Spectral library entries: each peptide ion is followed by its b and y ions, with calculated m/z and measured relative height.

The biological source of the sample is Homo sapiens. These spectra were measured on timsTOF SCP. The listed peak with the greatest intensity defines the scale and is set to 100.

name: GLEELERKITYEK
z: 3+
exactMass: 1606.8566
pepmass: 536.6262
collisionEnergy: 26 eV
moz: [300.155,414.217,429.198,439.219,469.277,478.264,533.798,534.806,540.266,542.282,590.340,653.350,654.862,666.862,719.383,731.383,775.925,781.445,827.426,937.547,955.521]
rel_int: [32,33,53,17,61,54,87,52,31,38,51,43,34,41,100,47,42,42,23,26,28]
assignment: ["b3","b7^2","b4","y3","y7^2","b8^2","y8^2","b9^2","y4","b5","y9^2","y5","y10^2","b11^2","y11^2","b12^2","y12^2","y6","b7","y7","b8"]

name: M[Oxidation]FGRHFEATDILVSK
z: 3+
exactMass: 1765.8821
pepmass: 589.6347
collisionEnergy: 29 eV
moz: [234.145,295.111,333.213,396.684,446.297,461.205,496.724,559.381,604.761,630.335,645.293,661.303,717.845,736.896,767.380,775.456,792.361,810.431,846.493,975.536,992.441]
rel_int: [55,50,64,54,100,63,49,39,78,55,39,48,60,72,52,42,53,51,47,26,46]
assignment: ["y2","b2","y3","b6^2","y4","b7^2","b8^2","y5","b10^2","y11^2","b5","b11^2","b12^2","y13^2","b13^2","y7","b6","y14^2","y8","y9","b8"]

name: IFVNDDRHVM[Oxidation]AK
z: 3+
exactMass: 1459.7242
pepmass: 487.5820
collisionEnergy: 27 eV
moz: [218.150,261.160,365.185,379.211,436.724,464.254,494.237,551.259,600.793,601.313,657.817,674.327,757.414,872.441,987.468,997.485,1101.511]
rel_int: [10,12,25,13,23,5,15,48,100,8,14,64,14,11,7,6,12]
assignment: ["y2","b2","y3","y6^2","y7^2","y4","y8^2","y9^2","y10^2","y5","b11^2","y11^2","y6","y7","y8","b8","y9"]